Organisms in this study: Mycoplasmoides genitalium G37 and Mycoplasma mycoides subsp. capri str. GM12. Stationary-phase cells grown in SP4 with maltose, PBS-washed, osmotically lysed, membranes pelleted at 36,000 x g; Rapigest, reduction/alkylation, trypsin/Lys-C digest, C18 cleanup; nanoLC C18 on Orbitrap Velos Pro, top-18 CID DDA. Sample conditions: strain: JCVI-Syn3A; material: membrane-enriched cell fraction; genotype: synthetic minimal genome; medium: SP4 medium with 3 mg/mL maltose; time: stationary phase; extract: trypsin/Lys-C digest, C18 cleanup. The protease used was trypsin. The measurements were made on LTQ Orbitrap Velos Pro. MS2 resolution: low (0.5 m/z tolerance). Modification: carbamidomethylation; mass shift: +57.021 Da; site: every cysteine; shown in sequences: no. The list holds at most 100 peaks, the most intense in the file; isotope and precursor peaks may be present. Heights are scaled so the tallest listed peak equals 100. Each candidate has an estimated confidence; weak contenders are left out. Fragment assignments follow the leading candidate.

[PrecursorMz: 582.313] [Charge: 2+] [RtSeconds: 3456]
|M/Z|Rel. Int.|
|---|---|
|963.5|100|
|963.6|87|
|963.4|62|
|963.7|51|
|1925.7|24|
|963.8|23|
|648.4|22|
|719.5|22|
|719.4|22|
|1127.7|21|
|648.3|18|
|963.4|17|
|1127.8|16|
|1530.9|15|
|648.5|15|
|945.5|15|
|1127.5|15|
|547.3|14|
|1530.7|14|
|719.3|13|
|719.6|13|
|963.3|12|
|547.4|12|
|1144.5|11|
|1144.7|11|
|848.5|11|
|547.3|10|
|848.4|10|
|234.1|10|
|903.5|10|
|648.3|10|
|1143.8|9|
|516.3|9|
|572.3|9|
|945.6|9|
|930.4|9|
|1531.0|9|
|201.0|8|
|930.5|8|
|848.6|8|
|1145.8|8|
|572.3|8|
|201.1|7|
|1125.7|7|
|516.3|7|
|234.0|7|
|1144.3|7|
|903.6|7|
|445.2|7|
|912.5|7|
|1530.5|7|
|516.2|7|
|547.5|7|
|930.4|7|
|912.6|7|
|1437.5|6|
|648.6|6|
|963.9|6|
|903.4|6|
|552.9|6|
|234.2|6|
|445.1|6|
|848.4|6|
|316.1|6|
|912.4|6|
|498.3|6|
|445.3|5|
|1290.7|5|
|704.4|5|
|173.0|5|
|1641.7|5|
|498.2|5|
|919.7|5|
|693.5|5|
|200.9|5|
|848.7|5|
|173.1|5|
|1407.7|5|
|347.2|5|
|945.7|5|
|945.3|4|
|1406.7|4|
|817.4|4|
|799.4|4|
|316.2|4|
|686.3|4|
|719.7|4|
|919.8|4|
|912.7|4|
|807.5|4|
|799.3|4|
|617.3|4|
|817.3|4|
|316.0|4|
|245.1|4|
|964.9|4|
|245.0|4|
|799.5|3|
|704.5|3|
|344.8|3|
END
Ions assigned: 963.5 = y9, 648.4 = y6, 719.5 = y7, 945.5 = y9-18, 547.3 = y5, 848.5 = y8, 234.1 = y2, 516.3 = b5, 930.4 = b9, 201.0 = b2, 445.2 = b4, 912.5 = b9-18, 316.1 = b3, 498.3 = b5-18, 704.4 = b7, 173.1 = a2, 347.2 = y3, 817.4 = b8, 799.4 = b8-18, 686.3 = b7-18, 617.3 = b6
ID: SIDEATSLISK 99%
Mods: none
Chemical formula: C49H86N12O20
Backbone bonds with an ion: 8 of 10
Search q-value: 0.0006
Protein match: DNA-directed RNA polymerase subunit beta' (rpoC, Q6MRX5)
Neutral mass: 1162.611 Da
Peptide ends: one end was not made by the enzyme